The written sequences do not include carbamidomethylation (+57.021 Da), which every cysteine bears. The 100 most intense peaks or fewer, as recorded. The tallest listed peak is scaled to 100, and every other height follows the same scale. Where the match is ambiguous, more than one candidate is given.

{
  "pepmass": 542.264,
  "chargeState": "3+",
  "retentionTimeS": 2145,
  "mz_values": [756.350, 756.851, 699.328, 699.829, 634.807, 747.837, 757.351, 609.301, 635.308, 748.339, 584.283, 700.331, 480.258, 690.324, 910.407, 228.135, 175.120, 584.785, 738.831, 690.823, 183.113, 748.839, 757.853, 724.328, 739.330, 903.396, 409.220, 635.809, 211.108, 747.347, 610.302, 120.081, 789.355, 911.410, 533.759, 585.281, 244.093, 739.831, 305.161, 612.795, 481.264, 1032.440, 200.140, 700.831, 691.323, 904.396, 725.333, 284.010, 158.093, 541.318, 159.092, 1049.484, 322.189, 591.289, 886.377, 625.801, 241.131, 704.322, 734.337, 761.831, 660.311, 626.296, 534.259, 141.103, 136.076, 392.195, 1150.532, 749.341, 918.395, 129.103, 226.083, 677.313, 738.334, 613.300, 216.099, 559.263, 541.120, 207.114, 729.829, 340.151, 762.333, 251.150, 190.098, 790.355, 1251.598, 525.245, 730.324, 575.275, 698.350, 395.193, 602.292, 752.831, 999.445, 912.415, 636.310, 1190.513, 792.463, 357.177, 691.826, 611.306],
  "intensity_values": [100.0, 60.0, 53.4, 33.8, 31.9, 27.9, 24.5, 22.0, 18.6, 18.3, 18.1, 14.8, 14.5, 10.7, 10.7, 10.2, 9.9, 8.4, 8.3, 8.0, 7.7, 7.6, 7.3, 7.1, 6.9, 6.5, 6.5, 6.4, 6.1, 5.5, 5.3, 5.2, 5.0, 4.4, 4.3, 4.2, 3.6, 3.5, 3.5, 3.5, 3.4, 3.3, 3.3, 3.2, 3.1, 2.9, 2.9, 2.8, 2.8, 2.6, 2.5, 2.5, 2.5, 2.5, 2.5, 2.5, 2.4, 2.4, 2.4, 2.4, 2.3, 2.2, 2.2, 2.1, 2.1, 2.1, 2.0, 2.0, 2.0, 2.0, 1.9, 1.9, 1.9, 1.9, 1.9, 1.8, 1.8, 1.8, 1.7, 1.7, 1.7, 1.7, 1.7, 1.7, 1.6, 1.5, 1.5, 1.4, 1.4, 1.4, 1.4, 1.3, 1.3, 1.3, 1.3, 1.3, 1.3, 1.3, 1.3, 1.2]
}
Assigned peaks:
175.120,y1
322.189,y2
409.220,y3
480.258,y4
609.301,y5
724.328,y6
910.407,y7
533.759,y8^2+
584.283,y9^2+
634.807,y10^2+
699.328,y11^2+
756.350,y12^2+
228.135,b2
357.177,b3
158.093,y1-NH3
305.161,y2-NH3
392.195,y3-NH3
591.289,y5-H2O
1049.484,y8-NH3
525.245,y8-NH3^2+
1150.532,y9-NH3
575.275,y9-H2O^2+
625.801,y10-H2O^2+
690.324,y11-H2O^2+
747.347,y12-H2O^2+
747.837,y12-NH3^2+
211.108,b2-NH3
340.151,b3-NH3
698.350,b6-NH3
200.140,a2
216.099,internal-NE-CO
226.083,internal-NE-H2O
244.093,internal-NE
559.263,internal-TRWD
120.081,imm F
159.092,imm W
481.264,y4 isotope
534.259,y8^2+ isotope
584.785,y9^2+ isotope
585.281,y9^2+ 2nd isotope
610.302,y5 isotope
611.306,y5 2nd isotope
635.308,y10^2+ isotope
635.809,y10^2+ 2nd isotope
636.310,y10^2+ 3rd isotope
690.823,y11-H2O^2+ isotope
691.323,y11-H2O^2+ 2nd isotope
691.826,y11-H2O^2+ 3rd isotope
699.829,y11^2+ isotope
700.331,y11^2+ 2nd isotope
700.831,y11^2+ 3rd isotope
725.333,y6 isotope
748.339,y12-NH3^2+ isotope
748.839,y12-NH3^2+ 2nd isotope
749.341,y12-NH3^2+ 3rd isotope
756.851,y12^2+ isotope
757.351,y12^2+ 2nd isotope
757.853,y12^2+ 3rd isotope
911.410,y7 isotope
912.415,y7 2nd isotope
Best candidate: INETTRWDEASFR
Probability correct: 0.99
Lower-ranked matches: none
Share of listed intensity explained: 86%; Backbone bonds with an ion: 12 of 12; Source protein: Kinesin-like protein KIF16B (KIF16B, Q96L93); Protein positions: 133-145; Organism: Homo sapiens; Observed mass: 1623.770 Da; Residues the ladder does not order: none

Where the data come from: Material from Homo sapiens was analysed. Peptides were produced with trypsin as the protease. Fragmentation | HCD.